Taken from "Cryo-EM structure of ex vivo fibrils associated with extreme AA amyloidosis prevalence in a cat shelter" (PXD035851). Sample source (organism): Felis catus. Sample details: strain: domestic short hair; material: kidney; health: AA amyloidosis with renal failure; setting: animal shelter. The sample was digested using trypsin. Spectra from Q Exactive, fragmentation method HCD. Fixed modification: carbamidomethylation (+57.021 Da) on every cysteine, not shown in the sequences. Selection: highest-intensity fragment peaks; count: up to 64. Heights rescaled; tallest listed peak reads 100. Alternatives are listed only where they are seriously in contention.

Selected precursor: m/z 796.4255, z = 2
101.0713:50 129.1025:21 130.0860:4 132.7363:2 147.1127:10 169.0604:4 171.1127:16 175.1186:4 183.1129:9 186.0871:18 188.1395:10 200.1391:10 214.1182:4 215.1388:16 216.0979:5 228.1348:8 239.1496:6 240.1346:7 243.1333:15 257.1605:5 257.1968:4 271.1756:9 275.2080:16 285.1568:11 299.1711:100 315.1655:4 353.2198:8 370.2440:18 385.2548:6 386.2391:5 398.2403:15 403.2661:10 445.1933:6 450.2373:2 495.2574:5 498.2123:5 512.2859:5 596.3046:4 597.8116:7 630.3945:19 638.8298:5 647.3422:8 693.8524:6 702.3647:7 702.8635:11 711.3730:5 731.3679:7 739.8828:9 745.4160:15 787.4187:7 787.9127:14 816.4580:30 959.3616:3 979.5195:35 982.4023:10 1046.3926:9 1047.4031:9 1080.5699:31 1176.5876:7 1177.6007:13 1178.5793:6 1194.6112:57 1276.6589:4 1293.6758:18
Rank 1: LGQVNTYADNLQKK
Probability: 0.99
Other contenders: -
Mods: none
Backbone bonds with an ion: 12 of 13
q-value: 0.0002
Species: Felis catus
Observed mass: 1590.836 Da
Marked peaks:
ion	m/z
imm. Q	101.0713
y1-18	129.1025
y1-17	130.0860
y1	147.1127
b2	171.1127
internal-GQ	186.0871
internal-QV-28	200.1391
internal-VN	214.1182
internal-NT	216.0979
internal-QV	228.1348
internal-QK	257.1605
y2-18	257.1968
a3	271.1756
y2	275.2080
internal-GQV	285.1568
b3	299.1711
internal-VNT	315.1655
a4	370.2440
y3-18	385.2548
y3-17	386.2391
b4	398.2403
y3	403.2661
b5-17	495.2574
b5	512.2859
b6-17	596.3046
y10(2+)	597.8116
y5	630.3945
y11-17(2+)	638.8298
y11(2+)	647.3422
y12-18(2+)	702.3647
y12-17(2+)	702.8635
y12(2+)	711.3730
y13-17(2+)	731.3679
y13(2+)	739.8828
y6	745.4160
precursor-18(2+)	787.4187
precursor-17(2+)	787.9127
y7	816.4580
y8	979.5195
y9	1080.5699
y10	1194.6112
y11-17	1276.6589
y11	1293.6758